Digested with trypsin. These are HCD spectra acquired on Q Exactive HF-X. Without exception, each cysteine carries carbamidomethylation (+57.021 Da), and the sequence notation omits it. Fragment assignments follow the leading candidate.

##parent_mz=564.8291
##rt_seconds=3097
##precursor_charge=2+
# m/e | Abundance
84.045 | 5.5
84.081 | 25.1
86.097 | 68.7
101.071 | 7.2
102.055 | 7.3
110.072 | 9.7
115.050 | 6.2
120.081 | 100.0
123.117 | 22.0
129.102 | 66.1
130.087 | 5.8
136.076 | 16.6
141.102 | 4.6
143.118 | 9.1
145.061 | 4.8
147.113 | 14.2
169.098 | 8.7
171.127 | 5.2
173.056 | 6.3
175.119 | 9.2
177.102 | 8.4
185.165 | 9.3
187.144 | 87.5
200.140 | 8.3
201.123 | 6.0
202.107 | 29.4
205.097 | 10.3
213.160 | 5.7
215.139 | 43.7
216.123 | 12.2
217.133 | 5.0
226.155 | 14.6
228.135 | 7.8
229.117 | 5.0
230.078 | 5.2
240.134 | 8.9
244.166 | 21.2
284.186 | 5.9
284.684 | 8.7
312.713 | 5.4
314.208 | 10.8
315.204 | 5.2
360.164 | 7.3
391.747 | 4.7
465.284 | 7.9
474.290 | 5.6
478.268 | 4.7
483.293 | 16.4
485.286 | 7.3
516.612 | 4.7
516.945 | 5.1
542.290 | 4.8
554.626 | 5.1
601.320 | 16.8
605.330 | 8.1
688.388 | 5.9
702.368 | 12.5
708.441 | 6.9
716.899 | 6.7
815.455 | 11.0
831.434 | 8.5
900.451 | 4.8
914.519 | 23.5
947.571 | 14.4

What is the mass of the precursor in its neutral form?
1127.644 Da, which is the difference m/z − 1.00728 multiplied by 2.

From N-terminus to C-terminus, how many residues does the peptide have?
10 residues long.

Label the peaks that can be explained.
147.113: y1
601.320: y5
702.368: y6
815.455: y7
914.519: y8
215.139: b2
314.208: b3
129.102: y1-H2O
130.087: y1-NH3
187.144: a2
84.045: imm E-H2O
84.081: imm K-NH3
86.097: imm L/I
102.055: imm E

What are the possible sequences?
TIVLTPEQ[Deamidated]VK, probable

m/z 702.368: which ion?
The peak at m/z 702.368 belongs to y6, i.e. the last 6 residues (TPEQVK), charge 1+.

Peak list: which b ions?
b2 and b3.